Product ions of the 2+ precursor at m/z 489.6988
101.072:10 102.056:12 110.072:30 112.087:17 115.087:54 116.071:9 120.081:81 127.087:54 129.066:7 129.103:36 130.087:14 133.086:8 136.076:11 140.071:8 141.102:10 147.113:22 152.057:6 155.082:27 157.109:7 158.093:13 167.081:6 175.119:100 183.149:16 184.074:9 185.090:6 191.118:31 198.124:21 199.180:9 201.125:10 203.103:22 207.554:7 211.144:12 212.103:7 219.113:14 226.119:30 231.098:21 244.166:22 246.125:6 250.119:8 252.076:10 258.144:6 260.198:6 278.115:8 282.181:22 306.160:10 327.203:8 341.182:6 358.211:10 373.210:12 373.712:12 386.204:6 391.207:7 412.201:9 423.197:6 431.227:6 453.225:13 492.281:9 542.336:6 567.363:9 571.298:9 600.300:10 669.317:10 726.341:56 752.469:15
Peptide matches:
1) GPGS[+79.9663]FFMR - 99%
Mass error: +0.0 ppm | Share of listed intensity explained: 39% | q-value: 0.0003 | Source protein: RING-type E3 ubiquitin transferase (NCU05314, Q7S8M0) | Location: 85-92 | Species: Neurospora crassa
Fragment assignments:
y1 +R: 175.119
y2 +M: 306.160
y3 +F: 453.225
y4 +F: 600.300
b2 +GP: 155.082
b3 +G: 212.103
y1-H2O: 157.109
y1-NH3: 158.093
y5-H3PO4: 669.317
y6-H3PO4: 726.341
y7-H3PO4^2: 412.201
a2: 127.087
imm(R-NH3): 112.087
imm(F): 120.081

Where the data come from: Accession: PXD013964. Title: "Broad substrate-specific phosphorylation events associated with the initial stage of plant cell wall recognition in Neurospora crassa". Sample organism: Neurospora crassa. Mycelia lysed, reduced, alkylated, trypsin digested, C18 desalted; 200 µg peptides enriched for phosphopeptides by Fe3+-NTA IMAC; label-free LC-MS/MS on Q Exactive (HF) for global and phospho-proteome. The digest was prepared with trypsin.